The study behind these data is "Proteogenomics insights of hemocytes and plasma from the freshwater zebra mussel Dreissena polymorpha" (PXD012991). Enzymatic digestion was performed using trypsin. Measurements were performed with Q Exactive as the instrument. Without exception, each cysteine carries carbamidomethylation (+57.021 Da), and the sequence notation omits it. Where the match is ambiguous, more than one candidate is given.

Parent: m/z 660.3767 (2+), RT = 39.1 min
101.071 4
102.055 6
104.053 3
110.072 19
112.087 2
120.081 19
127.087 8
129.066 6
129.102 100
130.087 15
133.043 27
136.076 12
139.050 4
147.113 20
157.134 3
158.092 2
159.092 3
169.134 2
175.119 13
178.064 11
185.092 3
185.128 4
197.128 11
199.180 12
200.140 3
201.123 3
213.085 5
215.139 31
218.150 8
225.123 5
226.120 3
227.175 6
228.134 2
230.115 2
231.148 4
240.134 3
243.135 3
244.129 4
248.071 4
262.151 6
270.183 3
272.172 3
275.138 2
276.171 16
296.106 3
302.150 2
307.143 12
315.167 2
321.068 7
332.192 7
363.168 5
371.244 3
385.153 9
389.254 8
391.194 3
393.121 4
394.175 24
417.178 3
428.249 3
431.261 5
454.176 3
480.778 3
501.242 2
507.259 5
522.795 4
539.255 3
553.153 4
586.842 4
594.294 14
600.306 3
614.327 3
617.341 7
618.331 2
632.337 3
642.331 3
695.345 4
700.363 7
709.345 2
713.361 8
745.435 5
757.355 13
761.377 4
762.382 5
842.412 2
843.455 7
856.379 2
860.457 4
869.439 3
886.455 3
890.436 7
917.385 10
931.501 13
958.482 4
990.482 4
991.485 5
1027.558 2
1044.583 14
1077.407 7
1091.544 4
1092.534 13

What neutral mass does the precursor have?
Applying (m/z − 1.00728) × 2 yields 1318.739 Da.

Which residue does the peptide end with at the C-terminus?
K = lysine.

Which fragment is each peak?
147.113 y1+; 218.150 y2+; 332.192 y3+; 431.261 y4+; 617.341 y5+; 745.435 y6+; 860.457 y7+; 931.501 y8+; 1044.583 y9+; 522.795 y9++; 586.842 y10++; 276.171 b2+; 389.254 b3+; 129.102 y1-H2O+; 130.087 y1-NH3+; 200.140 y2-H2O+; 201.123 y2-NH3+; 315.167 y3-NH3+; 1027.558 y9-NH3+; 371.244 b3-H2O+; 428.249 KIAD internal; 501.242 ADKW internal; 120.081 F immonium; 159.092 W immonium

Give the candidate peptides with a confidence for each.
FKIADKWVNAK - very high, 99%
Probable second peptide in the scan: EICCYSISCK, charge 2, m/z 660.28; its peaks: 243.135 b2+; 307.143 y2+; 394.175 y3+; 507.259 y4+; 594.294 y5+; 757.355 y6+; 917.385 y7+